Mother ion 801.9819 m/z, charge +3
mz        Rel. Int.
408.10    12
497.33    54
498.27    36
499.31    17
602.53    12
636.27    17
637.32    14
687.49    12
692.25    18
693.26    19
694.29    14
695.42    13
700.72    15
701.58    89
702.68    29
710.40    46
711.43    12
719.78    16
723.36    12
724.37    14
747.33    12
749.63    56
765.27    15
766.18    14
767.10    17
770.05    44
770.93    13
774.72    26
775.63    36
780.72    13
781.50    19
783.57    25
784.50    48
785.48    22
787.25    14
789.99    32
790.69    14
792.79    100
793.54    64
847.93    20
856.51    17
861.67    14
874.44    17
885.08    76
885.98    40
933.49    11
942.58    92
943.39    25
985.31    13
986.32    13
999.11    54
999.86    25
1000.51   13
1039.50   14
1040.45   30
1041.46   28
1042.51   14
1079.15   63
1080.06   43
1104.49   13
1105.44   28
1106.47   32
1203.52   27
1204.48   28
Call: C[Carbamidomethyl]SC[Propionamide]VDGYEGSLC[Carbamidomethyl]QHSVDEC[Carbamidomethyl]K
Confidence: low
Competing matches: none found
Observed mass: 2402.924 Da
Matched peaks: y7 (874.44), y12 2+ (710.40), y13 2+ +E (774.72), y15 2+ +GY (885.08), y16 2+ +D (942.58), y18 2+ +C[Propionamide]V (1079.15), y18 3+ (719.78), b5 (636.27), b6 +G (693.26), b12 2+ or y12-H2O 2+ (701.58)

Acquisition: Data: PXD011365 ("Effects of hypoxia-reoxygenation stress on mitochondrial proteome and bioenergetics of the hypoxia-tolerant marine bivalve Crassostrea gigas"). Species: Magallana gigas. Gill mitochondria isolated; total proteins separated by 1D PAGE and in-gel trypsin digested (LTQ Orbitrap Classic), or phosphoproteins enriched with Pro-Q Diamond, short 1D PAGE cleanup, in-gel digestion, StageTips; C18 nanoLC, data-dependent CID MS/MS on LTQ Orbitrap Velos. Conditions of this sample: material: gill mitochondria; extract: phosphoprotein-enriched mitochondrial proteins. The protease here was trypsin. How were the ions fragmented? By CID. Expect fragment mass errors of up to 0.5 m/z.